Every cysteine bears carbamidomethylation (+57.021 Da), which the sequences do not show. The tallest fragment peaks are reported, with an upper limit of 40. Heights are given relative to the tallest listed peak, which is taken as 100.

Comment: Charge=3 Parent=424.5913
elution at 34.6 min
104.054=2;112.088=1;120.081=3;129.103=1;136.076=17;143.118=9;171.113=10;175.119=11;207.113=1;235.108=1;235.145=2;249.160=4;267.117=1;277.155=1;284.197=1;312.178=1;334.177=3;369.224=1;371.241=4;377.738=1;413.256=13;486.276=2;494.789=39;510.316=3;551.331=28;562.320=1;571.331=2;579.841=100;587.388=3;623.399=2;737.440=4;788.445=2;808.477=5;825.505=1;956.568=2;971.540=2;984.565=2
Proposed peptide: LGLYANIRPVR, confident
Elemental formula: C58H98N18O14
Theoretical neutral mass: 1270.7510 Da
Error: +0.8 ppm
Bond coverage: 7 of 10
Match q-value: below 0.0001
Species: Photorhabdus laumondii
Fragment annotation:
m/z 112.09: immonium R-NH3
m/z 136.08: immonium Y
m/z 143.12: a2
m/z 171.11: b2
m/z 175.12: y1
m/z 207.11: int(YA-CO)
m/z 235.11: int(YA)
m/z 249.16: int(LY-CO)
m/z 277.16: int(LY)
m/z 284.20: b3
m/z 334.18: int(GLY)
m/z 369.22: y6-NH3++
m/z 371.24: y3
m/z 377.74: y6++
m/z 413.26: y7++
m/z 486.28: y8-NH3++
m/z 494.79: y8++
m/z 510.32: y4-NH3
m/z 551.33: y9++
m/z 571.33: y10-NH3++
m/z 579.84: y10++
m/z 623.40: y5-NH3
m/z 737.44: y6-NH3
m/z 808.48: y7-NH3
m/z 825.51: y7
m/z 971.54: y8-NH3

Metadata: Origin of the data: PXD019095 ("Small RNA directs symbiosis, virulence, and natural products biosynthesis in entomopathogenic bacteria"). organism=Photorhabdus laumondii. Digestion enzyme: trypsin. Source instrument: Q Exactive.